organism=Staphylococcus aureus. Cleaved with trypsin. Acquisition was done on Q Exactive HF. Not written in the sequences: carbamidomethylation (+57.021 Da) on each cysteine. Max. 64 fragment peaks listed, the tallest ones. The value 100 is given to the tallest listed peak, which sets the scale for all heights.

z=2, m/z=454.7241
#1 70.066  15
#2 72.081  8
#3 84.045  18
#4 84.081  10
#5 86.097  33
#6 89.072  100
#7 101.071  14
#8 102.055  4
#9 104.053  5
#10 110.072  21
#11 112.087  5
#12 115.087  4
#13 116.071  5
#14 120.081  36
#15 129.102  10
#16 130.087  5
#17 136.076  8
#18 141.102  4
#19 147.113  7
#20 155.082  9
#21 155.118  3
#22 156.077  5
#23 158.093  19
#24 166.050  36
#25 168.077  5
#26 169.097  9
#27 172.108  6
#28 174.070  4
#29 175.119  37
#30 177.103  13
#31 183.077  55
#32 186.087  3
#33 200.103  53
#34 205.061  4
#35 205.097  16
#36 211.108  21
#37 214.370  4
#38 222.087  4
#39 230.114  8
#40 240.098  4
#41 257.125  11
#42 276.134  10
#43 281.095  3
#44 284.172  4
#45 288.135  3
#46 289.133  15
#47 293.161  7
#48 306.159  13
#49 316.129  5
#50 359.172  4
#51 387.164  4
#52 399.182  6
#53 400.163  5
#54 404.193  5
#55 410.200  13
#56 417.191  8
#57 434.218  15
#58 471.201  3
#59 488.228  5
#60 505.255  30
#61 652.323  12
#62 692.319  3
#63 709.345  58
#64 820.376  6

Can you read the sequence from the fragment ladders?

The precursor, m/z 454.7241 with charge state 2+, has neutral mass 907.434 Da.

y series, read from the C-terminus, beginning at water plus a proton (19.018):
y1 175.119: +156.101 = R
y2 306.159: +131.040 = M
y3 434.218: +128.059 = Q
y4 505.255: +71.037 = A
y5 652.323: +147.068 = F
y6 709.345: +57.022 = G
MH+ minus the last y ion: 199.10 = a mass that would fit A + Q

The b series is read from the N-terminus and starts from a proton (1.007):
b2 200.103: +199.096 = a mass that would fit A + Q
b3 257.125: +57.022 = G
b4 404.193: +147.068 = F

Result: {199.096}GFAQMR, incomplete where a mass is shown.

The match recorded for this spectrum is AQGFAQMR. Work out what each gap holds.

AQ weighs 199.096, for the gap of 199.096.
Its calculated mass is 907.433 Da, and the precursor gives 907.434.

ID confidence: 99%
Labelled peaks: 84.045 imm. Q-NH3 | 101.071 imm. Q | 104.053 imm. M | 112.087 imm. R-NH3 | 120.081 imm. F | 158.093 y1-NH3 | 172.108 a2 | 175.119 y1 | 177.103 GF-CO internal | 183.077 b2-NH3 | 186.087 QG internal | 200.103 b2 | 205.097 GF internal | 240.098 b3-NH3 | 257.125 b3 | 276.134 GFA internal | 289.133 y2-NH3 | 306.159 y2 | 387.164 b4-NH3 | 404.193 b4 | 417.191 y3-NH3 | 434.218 y3 | 488.228 y4-NH3 | 505.255 y4 | 652.323 y5 | 692.319 y6-NH3 | 709.345 y6 | 820.376 y7-NH3